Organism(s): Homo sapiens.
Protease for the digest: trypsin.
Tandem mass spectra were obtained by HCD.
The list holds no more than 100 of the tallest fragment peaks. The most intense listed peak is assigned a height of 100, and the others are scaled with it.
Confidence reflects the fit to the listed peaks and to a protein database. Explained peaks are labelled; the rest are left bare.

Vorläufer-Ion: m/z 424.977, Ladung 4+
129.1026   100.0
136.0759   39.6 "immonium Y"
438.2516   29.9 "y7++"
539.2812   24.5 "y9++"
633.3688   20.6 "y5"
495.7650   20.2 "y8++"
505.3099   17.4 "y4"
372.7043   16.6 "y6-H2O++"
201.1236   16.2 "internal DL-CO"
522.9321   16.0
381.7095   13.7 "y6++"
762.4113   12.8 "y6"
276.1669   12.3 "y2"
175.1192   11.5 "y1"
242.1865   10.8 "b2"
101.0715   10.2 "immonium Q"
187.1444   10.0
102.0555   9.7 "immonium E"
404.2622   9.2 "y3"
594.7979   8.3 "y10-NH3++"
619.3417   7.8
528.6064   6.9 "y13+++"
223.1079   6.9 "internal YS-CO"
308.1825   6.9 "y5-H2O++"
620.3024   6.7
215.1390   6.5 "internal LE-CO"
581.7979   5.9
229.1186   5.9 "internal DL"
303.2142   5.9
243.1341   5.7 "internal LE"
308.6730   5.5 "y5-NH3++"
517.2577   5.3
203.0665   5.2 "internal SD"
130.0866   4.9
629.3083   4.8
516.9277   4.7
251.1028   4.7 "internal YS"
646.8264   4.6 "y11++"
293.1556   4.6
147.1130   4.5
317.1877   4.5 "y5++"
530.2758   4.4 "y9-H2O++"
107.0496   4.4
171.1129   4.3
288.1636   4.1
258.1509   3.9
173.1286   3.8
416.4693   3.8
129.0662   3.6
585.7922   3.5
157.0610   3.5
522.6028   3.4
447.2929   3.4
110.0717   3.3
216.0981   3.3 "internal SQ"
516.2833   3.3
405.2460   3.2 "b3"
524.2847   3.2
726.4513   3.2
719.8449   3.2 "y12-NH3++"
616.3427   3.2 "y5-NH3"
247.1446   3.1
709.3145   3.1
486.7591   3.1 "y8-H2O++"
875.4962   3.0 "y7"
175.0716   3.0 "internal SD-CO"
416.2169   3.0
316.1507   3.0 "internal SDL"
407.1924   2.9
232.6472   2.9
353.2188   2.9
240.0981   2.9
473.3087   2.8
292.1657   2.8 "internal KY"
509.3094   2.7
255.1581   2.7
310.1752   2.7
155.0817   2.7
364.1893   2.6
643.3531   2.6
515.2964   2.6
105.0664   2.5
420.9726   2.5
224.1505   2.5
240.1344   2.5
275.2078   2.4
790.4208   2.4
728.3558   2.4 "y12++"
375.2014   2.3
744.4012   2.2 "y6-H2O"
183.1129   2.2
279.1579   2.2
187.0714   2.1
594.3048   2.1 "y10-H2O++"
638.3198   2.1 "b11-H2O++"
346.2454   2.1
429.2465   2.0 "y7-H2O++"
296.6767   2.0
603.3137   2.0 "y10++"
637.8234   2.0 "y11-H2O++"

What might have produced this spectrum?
{"LKYSQSDLEQTKTR": "very high"}

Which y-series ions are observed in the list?
y1, y2, y3, y4, y5, y6, y7, y8, y9, y10, y11, y12 and y13.

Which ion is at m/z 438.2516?
m/z 438.2516 corresponds to y7++, i.e. the last 7 residues (LEQTKTR), charge 2+.